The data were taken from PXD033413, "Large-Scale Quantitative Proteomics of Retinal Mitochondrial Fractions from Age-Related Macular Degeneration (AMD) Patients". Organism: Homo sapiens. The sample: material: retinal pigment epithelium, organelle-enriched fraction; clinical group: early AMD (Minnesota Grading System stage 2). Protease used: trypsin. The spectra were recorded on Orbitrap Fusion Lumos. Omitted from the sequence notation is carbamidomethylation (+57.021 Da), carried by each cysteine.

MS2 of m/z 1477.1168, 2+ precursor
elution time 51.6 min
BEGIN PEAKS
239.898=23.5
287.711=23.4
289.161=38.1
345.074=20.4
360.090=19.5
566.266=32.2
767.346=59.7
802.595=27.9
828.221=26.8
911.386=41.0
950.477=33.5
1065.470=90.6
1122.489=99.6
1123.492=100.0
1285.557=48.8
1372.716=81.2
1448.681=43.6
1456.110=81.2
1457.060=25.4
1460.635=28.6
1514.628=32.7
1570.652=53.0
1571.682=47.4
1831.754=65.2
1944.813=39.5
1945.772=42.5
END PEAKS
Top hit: SGNFGGSR(cit)NMGGPYGGGNYGPGGSGGSGGYGGR
Probability correct: 85%
Molecular formula: C121H173N41O45S
Mass error: -1.3 ppm
Bond coverage: 9 of 32
Protein: Heterogeneous nuclear ribonucleoproteins A2/B1 (HNRNPA2B1, P22626)
Protein positions: 318-350
Neutral mass: 2952.219 Da
Residues whose order the peaks leave open: S1-M10, G11-Y14, G15-N18, P21-G22, G23-S24, G25-S27, G28-Y30, G31-R33
Ions assigned: 289.161 -> y3; 566.266 -> y6; 767.346 -> y9; 911.386 -> y11; 1065.470 -> y13; 1122.489 -> y14; 1123.492 -> y14+i; 1285.557 -> y15; 1570.652 -> y19; 1831.754 -> b19; 1944.813 -> y23